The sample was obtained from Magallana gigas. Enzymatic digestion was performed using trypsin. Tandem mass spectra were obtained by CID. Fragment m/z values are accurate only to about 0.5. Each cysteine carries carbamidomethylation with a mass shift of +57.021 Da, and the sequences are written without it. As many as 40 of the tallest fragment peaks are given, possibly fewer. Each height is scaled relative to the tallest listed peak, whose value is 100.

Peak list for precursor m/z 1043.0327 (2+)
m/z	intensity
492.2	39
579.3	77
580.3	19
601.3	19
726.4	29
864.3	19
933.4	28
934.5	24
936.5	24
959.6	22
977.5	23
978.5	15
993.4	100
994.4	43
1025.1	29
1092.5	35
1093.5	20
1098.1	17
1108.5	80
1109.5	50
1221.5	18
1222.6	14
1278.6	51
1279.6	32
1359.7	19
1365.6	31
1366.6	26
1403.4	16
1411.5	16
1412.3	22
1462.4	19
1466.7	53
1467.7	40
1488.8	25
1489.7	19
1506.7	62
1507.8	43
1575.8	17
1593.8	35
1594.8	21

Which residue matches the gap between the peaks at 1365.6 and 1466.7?
The residue matching the gap of 101.1 is threonine (T), residue mass 101.0.

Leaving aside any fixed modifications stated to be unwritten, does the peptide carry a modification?
Yes. Present: oxidation on M19.

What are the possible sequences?
SGLTFITSGIDGPLFSPTM(ox)K
P(correct): 99%

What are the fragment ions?
m/z 492.2: y(4)
m/z 579.3: y(5)
m/z 580.3: y(5) 13C
m/z 601.3: b(6)-H2O
m/z 726.4: y(6)
m/z 864.3: b(9) or y(16) 2+
m/z 936.5: y(8)
m/z 959.6: b(10)-H2O
m/z 977.5: b(10)
m/z 978.5: b(10) 13C
m/z 993.4: y(9)
m/z 994.4: y(9) 13C
m/z 1092.5: b(11)
m/z 1093.5: b(11) 13C
m/z 1108.5: y(10)
m/z 1109.5: y(10) 13C
m/z 1221.5: y(11)
m/z 1222.6: y(11) 13C
m/z 1278.6: y(12)
m/z 1279.6: y(12) 13C
m/z 1359.7: b(14)
m/z 1365.6: y(13)
m/z 1366.6: y(13) 13C
m/z 1466.7: y(14)
m/z 1467.7: y(14) 13C
m/z 1488.8: b(15)-H2O
m/z 1489.7: b(15)-H2O 13C
m/z 1506.7: b(15)
m/z 1507.8: b(15) 13C
m/z 1575.8: b(16)-H2O
m/z 1593.8: b(16)
m/z 1594.8: b(16) 13C

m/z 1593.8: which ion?
The ion b(16) gives the peak at m/z 1593.8; it corresponds to the first 16 residues (SGLTFITSGIDGPLFS), charge 1+.

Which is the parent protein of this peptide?
Paraoxonase (A0A8W8KVZ6), residues 57 to 76; the same sequence is also encoded elsewhere (other genes: 2).

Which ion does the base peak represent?
m/z 993.4 is assigned as y(9), that is, the last 9 residues (GPLFSPTMK), charge 1+.